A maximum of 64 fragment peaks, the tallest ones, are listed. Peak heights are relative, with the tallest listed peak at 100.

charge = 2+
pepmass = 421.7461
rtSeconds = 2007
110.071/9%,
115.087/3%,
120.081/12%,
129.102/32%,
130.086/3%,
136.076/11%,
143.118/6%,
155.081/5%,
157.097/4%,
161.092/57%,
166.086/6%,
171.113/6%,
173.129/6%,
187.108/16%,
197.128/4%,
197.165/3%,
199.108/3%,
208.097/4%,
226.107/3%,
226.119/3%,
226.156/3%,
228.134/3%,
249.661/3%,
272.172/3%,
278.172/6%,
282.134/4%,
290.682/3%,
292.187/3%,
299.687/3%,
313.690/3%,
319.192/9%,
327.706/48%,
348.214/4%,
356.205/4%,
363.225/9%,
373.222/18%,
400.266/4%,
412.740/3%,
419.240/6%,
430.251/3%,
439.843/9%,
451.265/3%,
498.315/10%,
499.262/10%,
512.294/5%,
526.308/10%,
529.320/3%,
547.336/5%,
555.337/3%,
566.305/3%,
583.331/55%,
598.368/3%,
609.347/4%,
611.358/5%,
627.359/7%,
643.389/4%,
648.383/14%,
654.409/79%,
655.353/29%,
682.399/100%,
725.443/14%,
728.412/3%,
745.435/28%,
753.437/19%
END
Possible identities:
- AQRGIGVAA | confident
Modifications: none
Error: +0.8 ppm
Explained intensity: 48%
Bond coverage: 6 of 8
Organism: Homo sapiens
Residues the ladder does not order: A1-Q2, G4-I5
Fragment annotation:
y2	161.092
int. GIG	228.134
b3	356.205
p-18(2+)	412.740
a5	498.315
b5	526.308
a6	555.337
b6-17	566.305
b6	583.331
y7	643.389
a7	654.409
b7	682.399
a8	725.443
b8	753.437

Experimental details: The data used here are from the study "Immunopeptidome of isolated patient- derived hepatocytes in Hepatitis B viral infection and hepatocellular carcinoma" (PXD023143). In terms of species, the sample is from Homo sapiens. Experimental condition: extract: HLA-I bound peptides (immunoprecipitation). Which protease was used? None; the peptides were measured undigested. MS2 spectra: HCD, acquired on Orbitrap Fusion Lumos.